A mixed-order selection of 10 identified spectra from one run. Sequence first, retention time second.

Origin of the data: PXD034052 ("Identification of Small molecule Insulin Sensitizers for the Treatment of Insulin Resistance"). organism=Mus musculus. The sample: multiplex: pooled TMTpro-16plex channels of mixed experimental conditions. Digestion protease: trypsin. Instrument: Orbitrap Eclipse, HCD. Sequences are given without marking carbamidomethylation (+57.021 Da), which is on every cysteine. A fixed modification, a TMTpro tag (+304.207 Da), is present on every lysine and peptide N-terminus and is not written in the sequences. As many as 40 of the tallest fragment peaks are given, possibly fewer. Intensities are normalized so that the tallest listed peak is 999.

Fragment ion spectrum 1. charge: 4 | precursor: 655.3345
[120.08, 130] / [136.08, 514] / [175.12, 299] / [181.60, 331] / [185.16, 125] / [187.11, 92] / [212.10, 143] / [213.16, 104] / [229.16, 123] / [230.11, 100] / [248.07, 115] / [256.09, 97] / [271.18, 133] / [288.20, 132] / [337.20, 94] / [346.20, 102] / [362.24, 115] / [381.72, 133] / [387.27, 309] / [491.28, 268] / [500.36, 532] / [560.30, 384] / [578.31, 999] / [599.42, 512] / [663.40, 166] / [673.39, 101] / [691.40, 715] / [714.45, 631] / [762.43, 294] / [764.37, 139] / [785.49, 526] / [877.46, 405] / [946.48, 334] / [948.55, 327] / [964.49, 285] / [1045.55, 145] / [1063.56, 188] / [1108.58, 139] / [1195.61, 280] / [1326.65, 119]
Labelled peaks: 175.12 (y1), 288.20 (y2), 387.27 (y3), 500.36 (y4), 599.42 (y5), 714.45 (y6), 785.49 (y7), 948.55 (y8), 1108.58 (y9), 1195.61 (y10), 1326.65 (y11), 362.24 (b1), 491.28 (b2), 578.31 (b3), 691.40 (b4), 762.43 (b5), 877.46 (b6), 964.49 (b7), 1063.56 (b8), 271.18 (y2-NH3), 560.30 (b3-H2O), 673.39 (b4-H2O), 946.48 (b7-H2O), 1045.55 (b8-H2O), 663.40 (a4), 185.16 (int. VI-CO), 187.11 (int. SV), 212.10 (int. QT-H2O), 213.16 (int. VI), 230.11 (int. QT), 248.07 (int. SC), 136.08 (imm. Y)
Candidate: GESLADSVQTMSCYADVIVLR
ID confidence: very high
Eluted at 80.0 min

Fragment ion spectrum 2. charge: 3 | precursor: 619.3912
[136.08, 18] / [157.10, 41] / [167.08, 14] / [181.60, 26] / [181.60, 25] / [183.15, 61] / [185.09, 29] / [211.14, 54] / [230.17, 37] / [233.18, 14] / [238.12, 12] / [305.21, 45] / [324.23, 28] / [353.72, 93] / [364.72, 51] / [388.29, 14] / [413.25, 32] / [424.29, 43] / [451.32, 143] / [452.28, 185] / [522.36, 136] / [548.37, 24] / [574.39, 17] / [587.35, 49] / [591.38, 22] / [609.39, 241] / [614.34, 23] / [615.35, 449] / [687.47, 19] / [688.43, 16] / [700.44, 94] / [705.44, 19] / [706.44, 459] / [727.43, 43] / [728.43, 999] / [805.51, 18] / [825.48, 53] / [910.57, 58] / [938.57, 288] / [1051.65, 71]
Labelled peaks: 451.32 (y1), 522.36 (y2), 609.39 (y3), 706.44 (y4), 353.72 (y4++), 805.51 (y5), 452.28 (b1), 615.35 (b2), 728.43 (b3), 825.48 (b4), 938.57 (b5), 1051.65 (b6), 591.38 (y3-H2O), 688.43 (y4-H2O), 424.29 (a1), 587.35 (a2), 700.44 (a3), 910.57 (a5), 157.10 (int. PS-CO), 167.08 (int. PS-H2O), 183.15 (int. LP-CO), 185.09 (int. PS), 211.14 (int. LP), 324.23 (int. LPI), 136.08 (imm. Y), 305.21 (whole tag)
Candidate: FYLPILVPSAK
ID confidence: very high
Eluted at 83.7 min

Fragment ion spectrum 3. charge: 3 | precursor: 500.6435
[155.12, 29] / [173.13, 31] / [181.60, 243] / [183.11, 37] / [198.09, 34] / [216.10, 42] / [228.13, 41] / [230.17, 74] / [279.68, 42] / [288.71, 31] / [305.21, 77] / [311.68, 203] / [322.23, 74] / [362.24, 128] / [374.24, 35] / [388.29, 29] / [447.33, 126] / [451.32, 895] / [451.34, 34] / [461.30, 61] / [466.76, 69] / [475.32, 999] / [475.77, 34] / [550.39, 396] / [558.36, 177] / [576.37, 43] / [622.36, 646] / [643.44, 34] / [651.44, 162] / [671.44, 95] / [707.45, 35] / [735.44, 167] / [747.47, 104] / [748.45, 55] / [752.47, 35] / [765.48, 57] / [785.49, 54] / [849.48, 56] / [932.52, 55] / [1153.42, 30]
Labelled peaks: 451.32 (y1), 550.39 (y2), 651.44 (y3), 765.48 (y4), 362.24 (b1), 475.32 (b2), 622.36 (b3), 735.44 (b4), 849.48 (b5), 747.47 (y4-H2O), 748.45 (y4-NH3), 374.24 (y4-H2O++), 558.36 (b3-CH4SO), 671.44 (b4-CH4SO), 785.49 (b5-CH4SO), 932.52 (b6-H2O), 447.33 (a2), 707.45 (a4), 198.09 (int. NT-H2O), 216.10 (int. NT), 228.13 (int. LN), 305.21 (whole tag)
Candidate: GIM(ox)LNTVK
ID confidence: very high
Eluted at 23.3 min

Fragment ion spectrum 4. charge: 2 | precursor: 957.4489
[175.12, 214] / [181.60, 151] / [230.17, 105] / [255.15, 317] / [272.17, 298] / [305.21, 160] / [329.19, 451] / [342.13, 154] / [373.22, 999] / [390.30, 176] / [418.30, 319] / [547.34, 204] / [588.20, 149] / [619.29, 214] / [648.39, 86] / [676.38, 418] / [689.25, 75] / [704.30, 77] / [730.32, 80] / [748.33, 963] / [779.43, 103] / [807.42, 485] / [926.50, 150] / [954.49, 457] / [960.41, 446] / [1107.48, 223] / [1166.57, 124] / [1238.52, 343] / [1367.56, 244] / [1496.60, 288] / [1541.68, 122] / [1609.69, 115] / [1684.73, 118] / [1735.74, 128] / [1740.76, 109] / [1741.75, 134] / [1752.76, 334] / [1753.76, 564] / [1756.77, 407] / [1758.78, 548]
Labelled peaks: 175.12 (y1), 272.17 (y2), 373.22 (y3), 619.29 (y5), 748.33 (y6), 960.41 (y8), 1107.48 (y9), 1238.52 (y10), 1367.56 (y11), 1496.60 (y12), 418.30 (b1), 547.34 (b2), 676.38 (b3), 807.42 (b4), 954.49 (b5), 1166.57 (b7), 1541.68 (b10), 255.15 (y2-NH3), 730.32 (y6-H2O), 390.30 (a1), 648.39 (a3), 779.43 (a4), 926.50 (a5), 342.13 (int. PDE), 588.20 (int. PDEMD), 689.25 (int. PDEMDT), 305.21 (whole tag)
Candidate: LEEMFPDEMDTPR
ID confidence: very high
Eluted at 47.1 min

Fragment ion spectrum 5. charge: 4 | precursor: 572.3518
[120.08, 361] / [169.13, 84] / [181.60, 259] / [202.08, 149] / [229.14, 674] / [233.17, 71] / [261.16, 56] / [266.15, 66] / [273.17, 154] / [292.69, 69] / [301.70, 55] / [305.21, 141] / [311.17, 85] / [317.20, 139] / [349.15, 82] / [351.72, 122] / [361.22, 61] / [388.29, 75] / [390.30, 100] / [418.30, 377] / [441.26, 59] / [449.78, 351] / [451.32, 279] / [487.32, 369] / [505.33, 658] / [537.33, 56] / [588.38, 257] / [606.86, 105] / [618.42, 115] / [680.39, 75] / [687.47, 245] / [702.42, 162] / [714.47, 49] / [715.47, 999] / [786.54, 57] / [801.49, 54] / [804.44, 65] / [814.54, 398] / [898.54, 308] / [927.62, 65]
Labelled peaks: 451.32 (y1), 588.38 (y2), 702.42 (y3), 351.72 (y3++), 801.49 (y4), 898.54 (y5), 449.78 (y5++), 606.86 (y8++), 680.39 (y9++), 418.30 (b1), 505.33 (b2), 715.47 (b4), 814.54 (b5), 927.62 (b6), 441.26 (y5-NH3++), 487.32 (b2-H2O), 390.30 (a1), 687.47 (a4), 786.54 (a5), 202.08 (int. SN), 233.17 (int. LF-CO), 261.16 (int. LF), 311.17 (int. PVN), 349.15 (int. FSN), 120.08 (imm. F), 305.21 (whole tag)
Candidate: ISPLVLFSNLPVNHK
ID confidence: very high
Eluted at 81.0 min

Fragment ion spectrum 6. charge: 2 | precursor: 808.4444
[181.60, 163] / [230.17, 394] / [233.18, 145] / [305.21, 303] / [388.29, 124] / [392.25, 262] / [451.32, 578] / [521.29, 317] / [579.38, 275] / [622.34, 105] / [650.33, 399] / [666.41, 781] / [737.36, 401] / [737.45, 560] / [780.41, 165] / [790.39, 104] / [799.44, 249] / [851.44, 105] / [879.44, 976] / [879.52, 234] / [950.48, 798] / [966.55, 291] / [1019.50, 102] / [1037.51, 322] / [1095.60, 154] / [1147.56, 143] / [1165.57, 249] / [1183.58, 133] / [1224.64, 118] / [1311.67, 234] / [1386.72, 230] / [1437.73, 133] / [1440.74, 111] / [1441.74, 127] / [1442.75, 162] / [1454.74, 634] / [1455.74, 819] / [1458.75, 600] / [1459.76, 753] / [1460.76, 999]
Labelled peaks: 451.32 (y1), 579.38 (y2), 666.41 (y3), 737.45 (y4), 879.52 (y6), 966.55 (y7), 1095.60 (y8), 1224.64 (y9), 392.25 (b1), 521.29 (b2), 650.33 (b3), 737.36 (b4), 879.44 (b6), 950.48 (b7), 1037.51 (b8), 1165.57 (b9), 790.39 (b5-H2O), 1019.50 (b8-H2O), 1147.56 (b9-H2O), 622.34 (a3), 851.44 (a6), 799.44 (precursor-H2O++), 305.21 (whole tag)
Candidate: SEESAAASQK
ID confidence: very high
Eluted at 4.3 min

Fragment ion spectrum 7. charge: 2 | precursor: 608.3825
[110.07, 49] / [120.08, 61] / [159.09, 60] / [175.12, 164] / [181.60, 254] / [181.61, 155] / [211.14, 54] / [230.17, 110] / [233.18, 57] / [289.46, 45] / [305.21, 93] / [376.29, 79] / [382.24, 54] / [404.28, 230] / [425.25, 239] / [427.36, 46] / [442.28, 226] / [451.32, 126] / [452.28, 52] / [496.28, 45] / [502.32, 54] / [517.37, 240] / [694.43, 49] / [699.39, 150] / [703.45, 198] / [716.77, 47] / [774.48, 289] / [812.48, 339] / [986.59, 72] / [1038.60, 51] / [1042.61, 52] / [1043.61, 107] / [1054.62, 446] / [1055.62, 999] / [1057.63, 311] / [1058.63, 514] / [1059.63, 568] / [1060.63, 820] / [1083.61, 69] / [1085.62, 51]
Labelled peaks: 175.12 (y1), 442.28 (y4), 699.39 (y6), 812.48 (y7), 404.28 (b1), 517.37 (b2), 703.45 (b3), 774.48 (b4), 425.25 (y4-NH3), 496.28 (y5-NH3), 376.29 (a1), 159.09 (imm. W), 305.21 (whole tag)
Candidate: VIWAPLGR
ID confidence: very high
Eluted at 43.8 min

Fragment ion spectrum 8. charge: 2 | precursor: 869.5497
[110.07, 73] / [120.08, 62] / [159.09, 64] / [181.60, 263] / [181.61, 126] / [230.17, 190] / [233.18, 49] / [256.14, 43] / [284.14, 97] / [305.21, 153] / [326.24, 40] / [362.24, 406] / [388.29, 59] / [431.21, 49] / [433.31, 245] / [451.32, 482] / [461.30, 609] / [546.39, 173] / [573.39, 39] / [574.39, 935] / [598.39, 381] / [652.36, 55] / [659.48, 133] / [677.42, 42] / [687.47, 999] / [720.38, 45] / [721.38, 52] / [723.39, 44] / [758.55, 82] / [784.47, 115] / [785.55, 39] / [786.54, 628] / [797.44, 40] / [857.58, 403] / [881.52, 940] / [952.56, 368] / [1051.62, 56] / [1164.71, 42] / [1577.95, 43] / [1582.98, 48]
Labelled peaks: 451.32 (y1), 598.39 (y2), 784.47 (y3), 881.52 (y4), 952.56 (y5), 1051.62 (y6), 1164.71 (y7), 362.24 (b1), 461.30 (b2), 574.39 (b3), 687.47 (b4), 786.54 (b5), 857.58 (b6), 433.31 (a2), 546.39 (a3), 659.48 (a4), 758.55 (a5), 256.14 (int. PW-CO), 284.14 (int. PW), 326.24 (int. VLL), 431.21 (int. PWF), 120.08 (imm. F), 159.09 (imm. W), 305.21 (whole tag)
Candidate: GVLLVAPWFK
ID confidence: very high
Eluted at 82.7 min

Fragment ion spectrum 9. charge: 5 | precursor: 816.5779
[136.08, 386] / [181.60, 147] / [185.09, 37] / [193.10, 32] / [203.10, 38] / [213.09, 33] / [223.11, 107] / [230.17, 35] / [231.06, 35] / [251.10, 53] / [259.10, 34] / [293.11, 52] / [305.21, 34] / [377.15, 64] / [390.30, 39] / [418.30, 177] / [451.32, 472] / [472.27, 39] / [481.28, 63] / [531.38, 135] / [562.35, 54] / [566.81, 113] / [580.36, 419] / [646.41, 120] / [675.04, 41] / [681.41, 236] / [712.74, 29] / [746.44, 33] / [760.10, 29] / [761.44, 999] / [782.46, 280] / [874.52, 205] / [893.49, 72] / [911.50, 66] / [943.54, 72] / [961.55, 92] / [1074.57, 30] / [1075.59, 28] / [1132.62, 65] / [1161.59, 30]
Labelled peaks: 451.32 (y1), 580.36 (y2), 681.41 (y3), 782.46 (y4), 911.50 (y5), 1074.57 (y6), 1161.59 (y7), 418.30 (b1), 531.38 (b2), 646.41 (b3), 761.44 (b4), 874.52 (b5), 961.55 (b6), 1075.59 (b7), 1132.62 (b8), 562.35 (y2-H2O), 893.49 (y5-H2O), 943.54 (b6-H2O), 390.30 (a1), 185.09 (int. TT-H2O), 203.10 (int. TT), 223.11 (int. SY-CO), 231.06 (int. DD), 251.10 (int. SY), 259.10 (int. SNG), 293.11 (int. YE), 136.08 (imm. Y), 305.21 (whole tag)
Candidate: LLDDISNGYDDTEDGGHTLGDCSYSYETTEK
ID confidence: very high
Eluted at 47.7 min

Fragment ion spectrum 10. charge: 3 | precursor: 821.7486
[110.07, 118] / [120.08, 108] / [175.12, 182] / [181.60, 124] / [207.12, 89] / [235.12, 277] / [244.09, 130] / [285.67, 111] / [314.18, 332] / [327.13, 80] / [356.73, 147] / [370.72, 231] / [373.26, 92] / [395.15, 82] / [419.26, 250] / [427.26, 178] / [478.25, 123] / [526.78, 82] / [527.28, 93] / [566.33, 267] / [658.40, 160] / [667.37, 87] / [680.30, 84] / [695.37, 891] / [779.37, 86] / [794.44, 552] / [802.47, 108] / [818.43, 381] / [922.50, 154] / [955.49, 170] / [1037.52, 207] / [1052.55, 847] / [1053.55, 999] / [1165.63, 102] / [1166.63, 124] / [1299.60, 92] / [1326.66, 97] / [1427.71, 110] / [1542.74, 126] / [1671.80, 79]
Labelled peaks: 175.12 (y1), 373.26 (y3), 658.40 (y5), 818.43 (y6), 955.49 (y7), 478.25 (y7++), 1052.55 (y8), 526.78 (y8++), 1165.63 (y9), 419.26 (b1), 566.33 (b2), 695.37 (b3), 794.44 (b4), 922.50 (b5), 1037.52 (b6), 667.37 (a3), 207.12 (int. PH-CO), 235.12 (int. PH), 244.09 (int. QD), 395.15 (int. PHC), 680.30 (int. PHCWV), 779.37 (int. PHCWVV), 110.07 (imm. H), 120.08 (imm. F), 527.28 (y8++ 13C), 1053.55 (y8 13C), 1166.63 (y9 13C)
Candidate: NFEVQDTCLPHCWVVVR
ID confidence: very high
Eluted at 45.6 min